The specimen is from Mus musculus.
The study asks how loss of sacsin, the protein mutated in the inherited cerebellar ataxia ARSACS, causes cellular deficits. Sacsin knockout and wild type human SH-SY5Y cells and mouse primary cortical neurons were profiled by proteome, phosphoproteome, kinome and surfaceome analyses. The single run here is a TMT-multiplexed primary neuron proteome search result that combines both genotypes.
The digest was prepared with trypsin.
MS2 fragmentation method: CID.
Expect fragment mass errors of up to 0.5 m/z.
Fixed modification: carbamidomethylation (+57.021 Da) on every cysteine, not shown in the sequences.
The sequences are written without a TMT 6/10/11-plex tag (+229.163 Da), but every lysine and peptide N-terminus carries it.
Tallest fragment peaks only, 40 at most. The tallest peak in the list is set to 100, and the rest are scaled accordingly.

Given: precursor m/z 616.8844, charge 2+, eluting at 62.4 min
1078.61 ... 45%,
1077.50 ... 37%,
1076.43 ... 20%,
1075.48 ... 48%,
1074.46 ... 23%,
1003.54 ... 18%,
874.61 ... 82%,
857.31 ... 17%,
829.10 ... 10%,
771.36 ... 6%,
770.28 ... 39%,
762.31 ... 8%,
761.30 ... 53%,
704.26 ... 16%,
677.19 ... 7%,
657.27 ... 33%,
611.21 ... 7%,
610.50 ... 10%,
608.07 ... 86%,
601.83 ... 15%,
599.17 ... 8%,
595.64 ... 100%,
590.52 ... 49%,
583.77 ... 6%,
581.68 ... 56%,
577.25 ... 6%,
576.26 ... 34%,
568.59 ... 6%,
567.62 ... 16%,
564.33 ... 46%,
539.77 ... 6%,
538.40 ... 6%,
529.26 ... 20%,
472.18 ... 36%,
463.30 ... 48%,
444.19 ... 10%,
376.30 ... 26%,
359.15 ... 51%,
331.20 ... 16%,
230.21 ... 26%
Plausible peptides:
1) ELGQLSK: 0.99
Theoretical neutral mass: 1231.7542 Da | Precursor mass error: +0.1 ppm | Bond coverage: 6 of 6 | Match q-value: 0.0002 | Species: Mus musculus
Annotation: 331.20: a1, 359.15: b1, 376.30: y1, 444.19: a2, 463.30: y2, 472.18: b2, 529.26: b3, 576.26: y3, 577.25: y3 isotope, 608.07: precursor-H2O++, 657.27: b4, 704.26: y4, 761.30: y5, 762.31: y5 isotope, 770.28: b5, 771.36: b5 isotope, 857.31: b6, 874.61: y6